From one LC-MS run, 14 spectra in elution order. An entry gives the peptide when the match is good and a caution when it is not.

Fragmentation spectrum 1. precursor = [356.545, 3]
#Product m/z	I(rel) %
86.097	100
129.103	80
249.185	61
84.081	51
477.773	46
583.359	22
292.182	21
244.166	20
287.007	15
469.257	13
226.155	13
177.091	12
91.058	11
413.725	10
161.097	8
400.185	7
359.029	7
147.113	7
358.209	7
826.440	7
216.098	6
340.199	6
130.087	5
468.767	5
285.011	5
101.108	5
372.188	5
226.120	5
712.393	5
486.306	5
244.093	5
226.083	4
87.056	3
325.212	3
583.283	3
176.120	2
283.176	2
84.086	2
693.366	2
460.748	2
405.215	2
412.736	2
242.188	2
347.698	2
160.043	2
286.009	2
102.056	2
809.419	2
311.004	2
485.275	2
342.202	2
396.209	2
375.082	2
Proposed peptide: IKNEPKNPK
Conf.: 0.99
Could also be: none
Monoisotopic mass: 1066.6135 Da | Bond coverage: 8 of 8 | Measured neutral mass: 1066.613 Da | Residues whose order the peaks leave open: none
Marked peaks: y1 = 147.113 | y2 = 244.166 | y3 = 358.209 | y4 = 486.306 | y5 = 583.359 | y5++ = 292.182 | y6 = 712.393 | y7 = 826.440 | y7++ = 413.725 | y8++ = 477.773 | b2 = 242.188 | b4 = 485.275 | b7++ = 412.736 | y1-H2O = 129.103 | y1-NH3 = 130.087 | y2-H2O = 226.155 | y3-H2O = 340.199 | y6-H2O++ = 347.698 | y7-NH3 = 809.419 | y7-NH3++ = 405.215 | y8-H2O++ = 468.767 | y8-NH3++ = 469.257 | int. NE-CO = 216.098 | int. NE-H2O = 226.083 | int. NE = 244.093 | int. KNE = 372.188 | K-NH3 immonium = 84.081 | L/I immonium = 86.097 | N immonium = 87.056 | K immonium = 101.108 | E immonium = 102.056

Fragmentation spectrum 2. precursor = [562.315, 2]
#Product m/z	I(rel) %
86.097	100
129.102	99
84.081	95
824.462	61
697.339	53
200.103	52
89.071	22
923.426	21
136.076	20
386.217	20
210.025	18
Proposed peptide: KGNPELVPNR
Conf.: 0.60
Could also be: none
Measured neutral mass: 1122.615 Da
Marked peaks: y3 = 386.217 | y7 = 824.462 | K-NH3 immonium = 84.081 | L/I immonium = 86.097

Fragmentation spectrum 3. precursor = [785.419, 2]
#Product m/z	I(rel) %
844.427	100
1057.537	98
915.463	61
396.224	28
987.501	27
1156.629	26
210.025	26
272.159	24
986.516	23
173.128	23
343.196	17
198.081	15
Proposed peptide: TVAAAVAAAPENSNKR
Conf.: 0.90
Could also be: none
Monoisotopic mass: 1568.8271 Da | Bond coverage: 5 of 15 | Measured neutral mass: 1568.823 Da | Residues whose order the peaks leave open: T1-A3, A5-V6, P10-R16
Marked peaks: y7 = 844.427 | y8 = 915.463 | y10 = 1057.537 | b3 = 272.159 | b4 = 343.196 | b5-H2O = 396.224 | a2 = 173.128

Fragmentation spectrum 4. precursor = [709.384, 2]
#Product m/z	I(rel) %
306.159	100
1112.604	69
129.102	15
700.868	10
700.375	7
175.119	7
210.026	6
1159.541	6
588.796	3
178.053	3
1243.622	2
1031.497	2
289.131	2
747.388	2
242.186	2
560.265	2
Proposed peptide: IKQTAEGLRDMR
Conf.: 0.90
Could also be: none
Monoisotopic mass: 1416.7507 Da | Bond coverage: 4 of 11 | Protein's organism: Arabidopsis thaliana | Measured neutral mass: 1416.753 Da | Residues whose order the peaks leave open: I1-K2, Q3-E6, G7-D10
Marked peaks: y1 = 175.119 | y2 = 306.159 | y6 = 747.388 | y10++ = 588.796 | b2 = 242.186 | b10 = 1112.604 | b11 = 1243.622 | y2-NH3 = 289.131 | y4-NH3 = 560.265 | y9-NH3 = 1031.497 | y10-NH3 = 1159.541 | parent-H2O++ = 700.375 | parent-NH3++ = 700.868

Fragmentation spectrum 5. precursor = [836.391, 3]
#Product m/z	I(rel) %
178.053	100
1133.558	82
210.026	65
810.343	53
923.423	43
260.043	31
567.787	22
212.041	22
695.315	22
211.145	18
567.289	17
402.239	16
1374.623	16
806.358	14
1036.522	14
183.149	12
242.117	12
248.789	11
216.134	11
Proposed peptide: VSKSPETGEESNEPLIDSSHEHV
Conf.: 0.90
Could also be: none
Monoisotopic mass: 2506.1460 Da | Bond coverage: 6 of 22 | Protein's organism: Arabidopsis thaliana | Measured neutral mass: 2506.151 Da | Residues whose order the peaks leave open: V1-S4, P5-E13, S18-V23
Marked peaks: y6 = 695.315 | y7 = 810.343 | y8 = 923.423 | y9 = 1036.522 | y10 = 1133.558 | y10++ = 567.289 | b4 = 402.239 | b13 = 1374.623 | int. PL-CO = 183.149 | int. PL = 211.145 | int. SK = 216.134 | y10++ isotope = 567.787

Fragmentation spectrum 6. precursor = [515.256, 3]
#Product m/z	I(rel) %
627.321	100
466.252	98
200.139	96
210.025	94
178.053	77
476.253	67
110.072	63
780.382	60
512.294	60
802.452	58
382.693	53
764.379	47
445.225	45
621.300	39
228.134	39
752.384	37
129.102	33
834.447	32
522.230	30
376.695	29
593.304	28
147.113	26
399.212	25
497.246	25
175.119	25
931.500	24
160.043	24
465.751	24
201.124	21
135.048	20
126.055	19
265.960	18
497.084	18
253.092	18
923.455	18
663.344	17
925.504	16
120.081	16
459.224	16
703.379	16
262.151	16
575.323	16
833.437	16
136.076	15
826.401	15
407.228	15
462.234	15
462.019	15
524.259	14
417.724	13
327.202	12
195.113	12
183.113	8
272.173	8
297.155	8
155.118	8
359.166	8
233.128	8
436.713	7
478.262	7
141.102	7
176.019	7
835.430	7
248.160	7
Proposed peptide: SRDYVPYANAPYK
Conf.: 0.90
Could also be: none
Monoisotopic mass: 1542.7467 Da | Bond coverage: 8 of 12 | Protein's organism: Arabidopsis thaliana | Measured neutral mass: 1542.746 Da | Residues whose order the peaks leave open: S1-D3, A8-N9, P11-Y12
Marked peaks: y1 = 147.113 | y3 = 407.228 | y4 = 478.262 | y6 = 663.344 | y7 = 826.401 | y8 = 923.455 | y8++ = 462.234 | y10++ = 593.304 | b3 = 359.166 | b4 = 522.230 | b5 = 621.300 | y1-H2O = 129.102 | Y immonium = 136.076
Likely interfering peptide: GGPREPWHDIHSR (3+), giving y1 = 175.119 | y2 = 262.151 | y3 = 399.212 | b5 = 497.246 | y4 = 512.294 | y5 = 627.321 | y6 = 764.379

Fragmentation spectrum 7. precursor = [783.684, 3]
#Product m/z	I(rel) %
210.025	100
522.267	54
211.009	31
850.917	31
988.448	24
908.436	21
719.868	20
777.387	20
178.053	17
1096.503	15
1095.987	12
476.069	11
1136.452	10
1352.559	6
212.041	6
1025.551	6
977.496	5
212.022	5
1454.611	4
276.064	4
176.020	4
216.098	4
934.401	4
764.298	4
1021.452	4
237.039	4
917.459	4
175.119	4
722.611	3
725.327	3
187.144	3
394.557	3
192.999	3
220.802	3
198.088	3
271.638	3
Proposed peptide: SAGGTC[Carbamidomethyl]DFDGTAITTTRDPSYR
Conf.: 0.90
Could also be: none
Monoisotopic mass: 2348.0339 Da | Bond coverage: 9 of 21 | Measured neutral mass: 2348.030 Da | Residues whose order the peaks leave open: S1-A2, G4-T5, G10-D18, P19-Y21
Marked peaks: y1 = 175.119 | y4 = 522.267 | y13++ = 719.868 | y14++ = 777.387 | y15++ = 850.917 | y16++ = 908.436 | y17++ = 988.448 | y20++ = 1095.987 | b3 = 216.098 | b3-H2O = 198.088 | int. C[Carbamidomethyl]D = 276.064

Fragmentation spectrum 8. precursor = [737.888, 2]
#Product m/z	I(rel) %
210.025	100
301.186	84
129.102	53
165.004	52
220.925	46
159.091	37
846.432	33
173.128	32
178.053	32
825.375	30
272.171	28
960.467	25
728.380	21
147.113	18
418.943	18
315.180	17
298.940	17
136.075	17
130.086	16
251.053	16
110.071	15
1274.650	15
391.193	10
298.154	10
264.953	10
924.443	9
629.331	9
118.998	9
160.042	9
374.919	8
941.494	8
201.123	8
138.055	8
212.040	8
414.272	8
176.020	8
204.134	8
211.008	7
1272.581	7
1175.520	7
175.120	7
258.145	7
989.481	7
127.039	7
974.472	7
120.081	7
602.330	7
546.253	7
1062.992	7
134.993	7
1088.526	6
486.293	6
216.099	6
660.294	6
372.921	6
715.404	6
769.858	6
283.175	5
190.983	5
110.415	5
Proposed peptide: TVWKNPDGYLPGK
Conf.: 0.99
Could also be: none
Monoisotopic mass: 1473.7616 Da | Bond coverage: 7 of 12 | Measured neutral mass: 1473.761 Da | Residues whose order the peaks leave open: T1-V2, W3-K4, P6-Y9
Marked peaks: y1 = 147.113 | y2 = 204.134 | y3 = 301.186 | y4 = 414.272 | y8 = 846.432 | y9 = 960.467 | y11 = 1274.650 | b2 = 201.123 | b5 = 629.331 | y1-H2O = 129.102 | y1-NH3 = 130.086 | y3-H2O = 283.175 | a2 = 173.128 | int. PDGYL = 546.253 | Y immonium = 136.075 | W immonium = 159.091

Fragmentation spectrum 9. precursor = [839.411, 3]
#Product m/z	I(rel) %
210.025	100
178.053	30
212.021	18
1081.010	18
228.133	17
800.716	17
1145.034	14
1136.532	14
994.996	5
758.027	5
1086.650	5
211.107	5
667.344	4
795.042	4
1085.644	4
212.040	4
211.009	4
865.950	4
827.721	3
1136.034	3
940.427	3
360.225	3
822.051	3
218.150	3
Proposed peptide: VQQGDEEEAGKLLEERESEAAAK
Conf.: 0.90
Could also be: none
Monoisotopic mass: 2515.2038 Da | Bond coverage: 6 of 22 | Protein's organism: Arabidopsis thaliana | Measured neutral mass: 2515.211 Da | Residues whose order the peaks leave open: V1-Q2, G4-D5, E8-E19, A22-K23
Marked peaks: y2 = 218.150 | y4 = 360.225 | y16++ = 865.950 | y18++ = 994.996 | y20++ = 1081.010 | y21++ = 1145.034 | b2 = 228.133 | y21-H2O++ = 1136.034 | y21-NH3++ = 1136.532 | b2-NH3 = 211.107

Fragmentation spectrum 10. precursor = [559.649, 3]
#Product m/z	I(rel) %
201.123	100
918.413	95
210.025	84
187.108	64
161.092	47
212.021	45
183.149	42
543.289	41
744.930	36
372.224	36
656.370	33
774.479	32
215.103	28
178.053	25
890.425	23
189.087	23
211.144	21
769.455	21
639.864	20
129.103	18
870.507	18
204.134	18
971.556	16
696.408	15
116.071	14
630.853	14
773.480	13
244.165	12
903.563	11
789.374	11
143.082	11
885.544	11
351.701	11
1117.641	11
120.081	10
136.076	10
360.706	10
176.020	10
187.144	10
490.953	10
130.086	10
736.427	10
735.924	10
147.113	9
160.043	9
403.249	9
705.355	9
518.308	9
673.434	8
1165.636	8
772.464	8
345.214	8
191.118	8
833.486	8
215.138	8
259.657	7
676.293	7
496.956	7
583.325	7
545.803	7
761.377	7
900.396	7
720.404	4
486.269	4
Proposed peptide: TSPILGHTTLLGNPAGK
Conf.: 0.99
Could also be: none
Monoisotopic mass: 1675.9257 Da | Bond coverage: 13 of 16 | Measured neutral mass: 1675.925 Da | Residues whose order the peaks leave open: T1-S2, G6-H7, P14-A15
Marked peaks: y1 = 147.113 | y2 = 204.134 | y4 = 372.224 | y5 = 486.269 | y6 = 543.289 | y7 = 656.370 | y8 = 769.455 | y9 = 870.507 | y10 = 971.556 | y12 = 1165.636 | y12++ = 583.325 | y13++ = 639.864 | y14++ = 696.408 | y15++ = 744.930 | y15+++ = 496.956 | b2 = 189.087 | y1-H2O = 129.103 | y1-NH3 = 130.086 | y2-NH3 = 187.108 | y11-H2O++ = 545.803 | y13-H2O++ = 630.853 | y15-H2O++ = 735.924 | y15-NH3++ = 736.427 | a2 = 161.092 | int. PILGH = 518.308

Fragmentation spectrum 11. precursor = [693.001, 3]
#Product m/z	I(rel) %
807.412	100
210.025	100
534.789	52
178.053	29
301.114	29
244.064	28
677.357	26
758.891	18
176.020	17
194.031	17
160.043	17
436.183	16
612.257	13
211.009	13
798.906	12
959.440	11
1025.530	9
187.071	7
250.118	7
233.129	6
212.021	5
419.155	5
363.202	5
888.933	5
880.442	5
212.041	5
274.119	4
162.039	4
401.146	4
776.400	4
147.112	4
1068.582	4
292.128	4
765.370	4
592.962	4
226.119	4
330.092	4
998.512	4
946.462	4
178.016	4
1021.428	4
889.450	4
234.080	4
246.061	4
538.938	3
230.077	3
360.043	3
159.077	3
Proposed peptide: ADNYPYGIDFPTHRPTGR
Conf.: 0.90
Could also be: none
Monoisotopic mass: 2075.9813 Da | Bond coverage: 6 of 17 | Measured neutral mass: 2075.981 Da | Residues whose order the peaks leave open: A1-D2, G7-D9, F10-R18
Marked peaks: y9 = 1068.582 | y9++ = 534.789 | y12++ = 677.357 | y13++ = 758.891 | y14++ = 807.412 | y15++ = 888.933 | y15+++ = 592.962 | b2 = 187.071 | b3 = 301.114 | y14-NH3++ = 798.906 | y15-NH3++ = 880.442 | a2 = 159.077 | int. DN = 230.077

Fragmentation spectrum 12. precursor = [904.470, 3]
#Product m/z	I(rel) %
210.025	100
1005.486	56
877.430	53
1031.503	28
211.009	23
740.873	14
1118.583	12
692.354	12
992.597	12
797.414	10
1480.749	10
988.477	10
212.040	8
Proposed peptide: VGDLQRPLISDDGNLIQGQTSEVTR
Conf.: 0.90
Could also be: none
Monoisotopic mass: 2710.3886 Da | Bond coverage: 6 of 24 | Measured neutral mass: 2710.388 Da | Residues whose order the peaks leave open: V1-I9, S10-N14, G18-Q19, T20-R25
Marked peaks: y6 = 692.354 | y8 = 877.430 | y9 = 1005.486 | y10 = 1118.583 | b9 = 992.597 | b14 = 1480.749 | b14++ = 740.873 | b15++ = 797.414 | y9-NH3 = 988.477

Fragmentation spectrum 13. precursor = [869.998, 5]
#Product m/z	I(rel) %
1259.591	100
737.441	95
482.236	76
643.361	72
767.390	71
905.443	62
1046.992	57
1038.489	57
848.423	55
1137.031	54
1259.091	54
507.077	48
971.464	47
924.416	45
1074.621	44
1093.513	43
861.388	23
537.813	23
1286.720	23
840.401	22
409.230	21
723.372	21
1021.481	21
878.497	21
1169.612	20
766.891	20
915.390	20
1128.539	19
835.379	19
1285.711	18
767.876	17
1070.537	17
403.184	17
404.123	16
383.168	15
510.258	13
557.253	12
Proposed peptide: TSGHVPNSSGLGANFNEC[Carbamidomethyl]PFSGSTMNYSC[Carbamidomethyl]PNPVNLNKHPR
Conf.: 0.90
Could also be: none
Monoisotopic mass: 4344.9488 Da | Bond coverage: 16 of 39 | Measured neutral mass: 4344.954 Da | Residues whose order the peaks leave open: T1-H4, P6-G10, L11-E17, P19-F20, G22-S23, T24-M25, P30-N31, P32-V33, N34-K37, H38-R40
Marked peaks: y3 = 409.230 | y7 = 878.497 | y9 = 1074.621 | y9++ = 537.813 | y11 = 1285.711 | y11++ = 643.361 | y12++ = 723.372 | y13++ = 766.891 | y14++ = 848.423 | y15++ = 905.443 | y17++ = 1021.481 | y19++ = 1093.513 | y20++ = 1137.031 | y22++ = 1259.091 | b4 = 383.168 | b5 = 482.236 | b10 = 924.416 | b17++ = 835.379 | b18++ = 915.390 | int. NEC[Carbamidomethyl] = 404.123 | y22++ isotope = 1259.591 | y11 isotope = 1286.720

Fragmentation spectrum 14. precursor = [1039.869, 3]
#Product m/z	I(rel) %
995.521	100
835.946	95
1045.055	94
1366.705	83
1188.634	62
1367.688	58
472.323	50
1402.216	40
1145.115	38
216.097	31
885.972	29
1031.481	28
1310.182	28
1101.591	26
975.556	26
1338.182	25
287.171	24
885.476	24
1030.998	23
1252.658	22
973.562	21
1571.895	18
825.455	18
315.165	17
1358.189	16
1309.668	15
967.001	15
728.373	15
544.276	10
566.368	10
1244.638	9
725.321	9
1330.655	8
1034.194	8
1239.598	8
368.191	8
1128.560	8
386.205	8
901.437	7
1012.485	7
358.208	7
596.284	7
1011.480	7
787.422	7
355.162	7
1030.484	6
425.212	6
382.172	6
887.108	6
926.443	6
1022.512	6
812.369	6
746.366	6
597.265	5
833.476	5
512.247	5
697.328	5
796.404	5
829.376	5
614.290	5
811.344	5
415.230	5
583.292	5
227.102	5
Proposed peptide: TGGVAGGNQSSIVGYVPSSLSNNRDIDAILR
Conf.: 0.99
Could also be: none
Monoisotopic mass: 3116.5851 Da | Bond coverage: 16 of 30 | Measured neutral mass: 3116.585 Da | Residues whose order the peaks leave open: T1-G3, S18-D27, A28-R31
Marked peaks: y4 = 472.323 | y14++ = 787.422 | y15++ = 835.946 | y16++ = 885.476 | y17++ = 967.001 | y18++ = 995.521 | y19++ = 1045.055 | y20++ = 1101.591 | y21++ = 1145.115 | y22++ = 1188.634 | y23++ = 1252.658 | y24++ = 1309.668 | y25++ = 1338.182 | y26++ = 1366.705 | y27++ = 1402.216 | b3 = 216.097 | b4 = 315.165 | b5 = 386.205 | b8 = 614.290 | b10 = 829.376 | b13 = 1128.560 | y26-NH3++ = 1358.189 | b5-H2O = 368.191 | b6-H2O = 425.212 | b8-H2O = 596.284 | b8-NH3 = 597.265 | b9-NH3 = 725.321 | b10-NH3 = 812.369 | b12-H2O = 1011.480 | b12-NH3 = 1012.485 | b15-H2O = 1330.655 | a4 = 287.171 | a5 = 358.208 | parent-NH3+++ = 1034.194 | y16++ isotope = 885.972

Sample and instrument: Species: Arabidopsis thaliana. Co-immunoprecipitation proteomics in Arabidopsis flower buds to identify partners of the cytosolic RNA exosome. GFP-tagged RST1, RIPR, RRP41, RRP45B/CER7 and RRP45A were used as baits, compared with control IPs (wild type or free GFP with anti-GFP antibodies, and anti-HA IPs). Recorded for this sample: strain: Col-0; material: flower buds. Enzyme: trypsin. The spectra were recorded on Q Exactive.